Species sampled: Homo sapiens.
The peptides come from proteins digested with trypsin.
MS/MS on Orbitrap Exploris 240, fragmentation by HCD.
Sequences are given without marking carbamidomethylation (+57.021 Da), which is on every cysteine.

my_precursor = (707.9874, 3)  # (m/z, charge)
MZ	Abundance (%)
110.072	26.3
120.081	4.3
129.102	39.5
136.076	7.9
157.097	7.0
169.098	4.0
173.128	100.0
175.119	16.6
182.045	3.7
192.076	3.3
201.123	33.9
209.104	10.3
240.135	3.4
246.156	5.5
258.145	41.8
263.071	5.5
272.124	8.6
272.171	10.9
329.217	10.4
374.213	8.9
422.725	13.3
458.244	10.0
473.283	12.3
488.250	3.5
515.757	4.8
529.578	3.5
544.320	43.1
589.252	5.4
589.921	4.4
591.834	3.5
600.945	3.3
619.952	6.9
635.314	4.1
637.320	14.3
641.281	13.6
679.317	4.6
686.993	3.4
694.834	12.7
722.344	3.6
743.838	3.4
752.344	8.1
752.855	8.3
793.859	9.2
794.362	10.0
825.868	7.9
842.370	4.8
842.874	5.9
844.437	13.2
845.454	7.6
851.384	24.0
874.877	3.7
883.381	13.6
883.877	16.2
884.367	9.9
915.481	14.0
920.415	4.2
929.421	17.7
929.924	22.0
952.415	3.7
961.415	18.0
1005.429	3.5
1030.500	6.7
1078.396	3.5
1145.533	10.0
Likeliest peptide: SLGVDM[Oxidation]DDKDDAHYAVQAR
How sure: 99%
Modified residues: oxidation on M6 | Formula: C87H136N26O34S | Precursor mass error: -1.4 ppm | Matched intensity: 80% | Bond coverage: 16 of 18 | Protein match: GTP-binding protein 4 (GTPBP4, Q9BZE4) | Residues: 526-544 | Measured neutral mass: 2120.940 Da | Order not shown by the fragments: S1-L2, H13-Y14
Marked peaks: 173.13 -> a2; 544.32 -> y5; 258.15 -> b3; 129.10 -> int(GV-CO); 201.12 -> b2; 110.07 -> immonium H; 929.92 -> y17-CH4SO^2 iso1; 961.42 -> y17^2; 929.42 -> y17-CH4SO^2; 175.12 -> y1; 883.88 -> y15^2 iso1; 637.32 -> y11^2; 915.48 -> y8; 883.38 -> y15^2; 641.28 -> y17^3; 422.73 -> y7^2; 844.44 -> y7; 694.83 -> y12^2; 473.28 -> y4; 209.10 -> int(AH); 794.36 -> y14-CH4SO^2 iso1; 1145.53 -> y10; 458.24 -> y8^2; 793.86 -> y14-CH4SO^2; 374.21 -> y3; 272.12 -> int(GVD); 752.34 -> y13^2; 825.87 -> y14^2; 136.08 -> immonium Y; 157.10 -> int(GV); 1030.50 -> y9; 246.16 -> y2; 263.07 -> int(DM[Oxidation]); 515.76 -> y9^2; 874.88 -> b16^2; 952.42 -> y17-H2O^2; 743.84 -> y13-NH3^2; 240.14 -> b3-H2O